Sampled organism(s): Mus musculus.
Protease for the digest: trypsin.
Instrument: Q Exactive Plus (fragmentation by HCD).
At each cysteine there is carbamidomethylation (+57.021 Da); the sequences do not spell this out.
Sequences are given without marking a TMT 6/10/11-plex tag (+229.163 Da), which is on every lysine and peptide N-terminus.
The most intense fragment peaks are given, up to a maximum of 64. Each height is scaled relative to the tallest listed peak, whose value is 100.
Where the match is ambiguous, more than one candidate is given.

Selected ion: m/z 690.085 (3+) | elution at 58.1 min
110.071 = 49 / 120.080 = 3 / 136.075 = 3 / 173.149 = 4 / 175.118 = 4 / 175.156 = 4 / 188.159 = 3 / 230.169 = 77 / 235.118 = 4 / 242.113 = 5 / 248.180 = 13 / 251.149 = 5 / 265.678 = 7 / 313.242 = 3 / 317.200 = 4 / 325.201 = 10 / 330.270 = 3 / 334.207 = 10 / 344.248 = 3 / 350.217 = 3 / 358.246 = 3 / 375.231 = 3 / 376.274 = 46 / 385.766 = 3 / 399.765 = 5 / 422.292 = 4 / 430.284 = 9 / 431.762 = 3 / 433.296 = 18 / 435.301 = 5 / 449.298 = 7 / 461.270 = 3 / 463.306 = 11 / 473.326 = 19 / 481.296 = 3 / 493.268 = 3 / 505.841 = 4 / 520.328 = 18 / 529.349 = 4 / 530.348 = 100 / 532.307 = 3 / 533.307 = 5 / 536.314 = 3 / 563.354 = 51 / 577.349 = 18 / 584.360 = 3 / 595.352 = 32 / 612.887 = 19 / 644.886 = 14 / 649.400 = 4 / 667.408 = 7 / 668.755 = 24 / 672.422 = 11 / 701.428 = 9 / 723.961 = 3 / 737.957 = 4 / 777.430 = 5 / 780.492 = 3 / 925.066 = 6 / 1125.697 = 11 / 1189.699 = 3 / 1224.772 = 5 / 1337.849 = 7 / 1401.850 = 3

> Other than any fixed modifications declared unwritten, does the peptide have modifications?
Modified: yes (oxidation on M3).

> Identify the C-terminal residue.
Lysine (K).

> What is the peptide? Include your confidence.
1. KQM[+15.9949]VIDVLHPGK: 99%

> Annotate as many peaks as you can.
110.071 = Imm-H | 230.169 = intact tag | 235.118 = internal HP | 251.149 = internal LH | 265.678 = y3(2+) | 334.207 = y4(2+) | 350.217 = internal VLH | 358.246 = b2(2+) | 376.274 = y1 | 431.762 = b3(2+) | 433.296 = y2 | 481.296 = b4(2+) | 530.348 = y3 | 595.352 = b6(2+) | 644.886 = b7(2+) | 649.400 = y4-H2O | 667.408 = y4 | 668.755 = p-CH4SO(3+) | 701.428 = b8(2+) | 780.492 = y5 | 1125.697 = b6-CH4SO | 1189.699 = b6 | 1224.772 = b7-CH4SO | 1337.849 = b8-CH4SO | 1401.850 = b8

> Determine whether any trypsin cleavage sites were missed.
1 missed: after K1.

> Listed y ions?
y1, y2, y3, y4 and y5.

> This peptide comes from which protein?
Small ribosomal subunit protein eS24 (Rps24, P62849), residues 21 to 32.